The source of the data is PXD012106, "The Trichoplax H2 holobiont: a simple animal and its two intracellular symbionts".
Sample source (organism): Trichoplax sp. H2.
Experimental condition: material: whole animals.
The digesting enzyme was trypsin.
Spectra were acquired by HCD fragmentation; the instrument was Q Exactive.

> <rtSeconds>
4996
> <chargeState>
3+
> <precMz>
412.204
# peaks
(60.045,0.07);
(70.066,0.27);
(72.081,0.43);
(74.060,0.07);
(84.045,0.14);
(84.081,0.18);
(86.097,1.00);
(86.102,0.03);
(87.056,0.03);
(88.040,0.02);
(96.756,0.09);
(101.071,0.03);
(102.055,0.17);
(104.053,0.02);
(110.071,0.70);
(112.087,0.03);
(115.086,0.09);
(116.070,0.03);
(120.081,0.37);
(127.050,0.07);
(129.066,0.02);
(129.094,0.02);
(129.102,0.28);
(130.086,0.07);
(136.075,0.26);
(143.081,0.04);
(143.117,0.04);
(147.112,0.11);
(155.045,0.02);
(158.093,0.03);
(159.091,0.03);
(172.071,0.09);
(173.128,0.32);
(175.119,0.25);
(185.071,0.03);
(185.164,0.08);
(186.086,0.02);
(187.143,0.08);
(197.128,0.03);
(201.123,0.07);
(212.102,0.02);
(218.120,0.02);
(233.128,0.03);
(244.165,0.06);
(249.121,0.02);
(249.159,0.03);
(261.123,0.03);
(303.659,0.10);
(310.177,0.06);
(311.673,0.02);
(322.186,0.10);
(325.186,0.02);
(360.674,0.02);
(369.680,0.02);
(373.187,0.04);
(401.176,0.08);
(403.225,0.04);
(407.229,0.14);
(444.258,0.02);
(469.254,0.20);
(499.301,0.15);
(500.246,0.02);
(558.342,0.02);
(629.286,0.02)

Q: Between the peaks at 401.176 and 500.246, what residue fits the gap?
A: A gap of 99.070 fits valine (V), residue mass 99.068.

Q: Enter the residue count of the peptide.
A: Residue count: 9.

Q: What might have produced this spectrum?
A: {"ERDVEHFFR": "secure, 99%"}

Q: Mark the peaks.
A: 72.081 = immonium V, 84.045 = immonium E-H2O, 88.040 = immonium D, 102.055 = a1, 110.071 = immonium H, 112.087 = immonium R-NH3, 120.081 = immonium F, 158.093 = y1-NH3, 175.119 = y1, 303.659 = y4++, 322.186 = y2, 401.176 = b3, 469.254 = y3, 500.246 = b4, 629.286 = b5

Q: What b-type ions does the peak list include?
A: b3, b4 and b5.

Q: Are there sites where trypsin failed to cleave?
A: Cleavage was missed after R2, for a total of 1.

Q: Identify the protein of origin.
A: RRM domain-containing protein (TRIADDRAFT_23659, B3RTL0, Trichoplax adhaerens), residues 15 to 23.

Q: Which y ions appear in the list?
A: y1, y2, y3 and y4.